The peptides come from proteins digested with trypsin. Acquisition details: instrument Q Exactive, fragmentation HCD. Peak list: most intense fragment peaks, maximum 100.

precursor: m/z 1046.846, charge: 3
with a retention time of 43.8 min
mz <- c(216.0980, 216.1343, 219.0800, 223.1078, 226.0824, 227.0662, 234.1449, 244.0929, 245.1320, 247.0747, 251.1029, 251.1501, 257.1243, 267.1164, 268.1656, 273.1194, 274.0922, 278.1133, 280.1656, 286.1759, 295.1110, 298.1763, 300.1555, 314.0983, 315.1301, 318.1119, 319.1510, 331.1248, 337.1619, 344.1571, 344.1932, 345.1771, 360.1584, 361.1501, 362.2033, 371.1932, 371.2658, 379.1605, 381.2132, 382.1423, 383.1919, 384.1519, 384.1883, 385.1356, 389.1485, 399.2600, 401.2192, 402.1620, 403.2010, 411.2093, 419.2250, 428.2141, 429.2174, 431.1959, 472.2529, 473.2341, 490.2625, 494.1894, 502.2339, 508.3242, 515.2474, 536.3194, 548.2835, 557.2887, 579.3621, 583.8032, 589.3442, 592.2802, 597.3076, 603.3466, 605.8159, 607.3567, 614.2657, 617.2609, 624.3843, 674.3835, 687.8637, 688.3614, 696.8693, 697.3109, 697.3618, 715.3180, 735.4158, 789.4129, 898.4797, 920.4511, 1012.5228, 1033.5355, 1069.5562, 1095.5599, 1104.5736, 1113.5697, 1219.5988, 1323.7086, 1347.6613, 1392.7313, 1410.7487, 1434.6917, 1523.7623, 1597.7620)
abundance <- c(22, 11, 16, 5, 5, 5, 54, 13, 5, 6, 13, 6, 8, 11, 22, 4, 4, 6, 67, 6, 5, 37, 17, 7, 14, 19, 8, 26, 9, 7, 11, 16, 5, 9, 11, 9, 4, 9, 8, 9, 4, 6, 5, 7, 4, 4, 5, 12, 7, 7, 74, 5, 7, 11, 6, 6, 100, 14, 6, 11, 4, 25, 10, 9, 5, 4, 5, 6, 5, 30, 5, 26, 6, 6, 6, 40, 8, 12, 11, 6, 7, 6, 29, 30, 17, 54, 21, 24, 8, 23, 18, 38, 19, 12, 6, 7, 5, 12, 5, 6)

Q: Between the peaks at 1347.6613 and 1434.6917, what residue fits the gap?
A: A difference of 87.0304 is observed; it matches serine (S), residue mass 87.0320.

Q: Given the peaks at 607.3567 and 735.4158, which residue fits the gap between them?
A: A gap of 128.0591 fits glutamine (Q), residue mass 128.0586.

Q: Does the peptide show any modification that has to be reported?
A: No, none.

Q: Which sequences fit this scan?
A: ATIIHAQYNTPISMYSQDAIMDAIAGQSK
Probability: 99%

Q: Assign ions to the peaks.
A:
m/z 490.2625: y5
m/z 419.2250: y4
m/z 280.1656: PIS-H2O internal
m/z 920.4511: y9
m/z 234.1449: y2
m/z 674.3835: y7
m/z 1113.5697: b10
m/z 298.1763: PIS internal
m/z 789.4129: y8
m/z 603.3466: y6
m/z 735.4158: b7
m/z 331.1248: SQD internal
m/z 607.3567: b6
m/z 536.3194: b5
m/z 1033.5355: y10
m/z 1095.5599: b10-H2O
m/z 268.1656: b3-H2O
m/z 216.0980: NT internal
m/z 1012.5228: b9
m/z 1219.5988: y12
m/z 318.1119: MDA internal
m/z 1104.5736: y11
m/z 300.1555: DAI internal
m/z 898.4797: b8
m/z 219.0800: SM internal
m/z 345.1771: y3-NH3
m/z 315.1301: QDA internal
m/z 494.1894: YSQD internal
m/z 244.0929: QD internal
m/z 251.1029: YS internal
m/z 1323.7086: b12
m/z 402.1620: SQDA internal
m/z 1434.6917: y14
m/z 344.1932: y3-H2O
m/z 362.2033: y3
m/z 216.1343: y2-H2O
m/z 696.8693: b13-H2O++
m/z 267.1164: MY-CO internal
m/z 431.1959: DAIM internal
m/z 508.3242: a5
m/z 548.2835: b10-H2O++
m/z 557.2887: b10++
m/z 382.1423: SMY internal
m/z 379.1605: YNT internal
m/z 371.1932: DAIA internal
m/z 361.1501: YNT-H2O internal
m/z 337.1619: HAQ internal
m/z 257.1243: AGQ internal
m/z 697.3618: b13-NH3++
m/z 429.2174: PISM internal
m/z 1392.7313: b13-H2O
m/z 344.1571: AGQS internal
m/z 592.2802: PISMY internal
m/z 247.0747: MD internal
m/z 1347.6613: y13
m/z 278.1133: YN internal
m/z 251.1501: IH internal
m/z 286.1759: b3
m/z 1597.7620: y15
m/z 472.2529: y5-H2O
m/z 473.2341: y5-NH3
m/z 1410.7487: b13
m/z 589.3442: b6-H2O
m/z 245.1320: IM internal
m/z 360.1584: IMD internal
m/z 605.8159: b11++
m/z 428.2141: QDAI internal
m/z 1523.7623: b14-H2O
m/z 597.3076: b11-NH3++
m/z 223.1078: YS-CO internal
m/z 579.3621: a6
m/z 295.1110: MY internal
m/z 401.2192: y4-H2O
m/z 399.2600: b4
m/z 273.1194: GQS internal
m/z 371.2658: a4